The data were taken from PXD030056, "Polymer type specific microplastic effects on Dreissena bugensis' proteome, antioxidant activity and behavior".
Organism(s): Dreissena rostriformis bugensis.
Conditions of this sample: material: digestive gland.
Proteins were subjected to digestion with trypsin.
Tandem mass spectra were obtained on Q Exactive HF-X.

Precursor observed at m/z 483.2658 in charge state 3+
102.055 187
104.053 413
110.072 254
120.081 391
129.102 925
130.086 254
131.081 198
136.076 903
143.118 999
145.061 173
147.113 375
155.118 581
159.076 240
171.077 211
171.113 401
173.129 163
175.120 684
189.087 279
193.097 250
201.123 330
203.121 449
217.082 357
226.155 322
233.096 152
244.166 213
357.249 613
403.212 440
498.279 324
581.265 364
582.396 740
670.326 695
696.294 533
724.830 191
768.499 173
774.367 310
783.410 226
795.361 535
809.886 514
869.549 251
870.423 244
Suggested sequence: ASTTSMTSVPKPLK
Estimated probability: 0.90
Modifications: none | Explained intensity: 26% | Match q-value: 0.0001 | Protein: RPN1 N-terminal domain-containing protein (DPMN_010339, A0A9D4S0V8) | Position in protein: 66-79
Interpreted peaks: 147.113 -> y1, 357.249 -> y3, 582.396 -> y5, 768.499 -> y7, 869.549 -> y8, 159.076 -> b2, 129.102 -> y1-18, 130.086 -> y1-17, 131.081 -> a2, 104.053 -> M immonium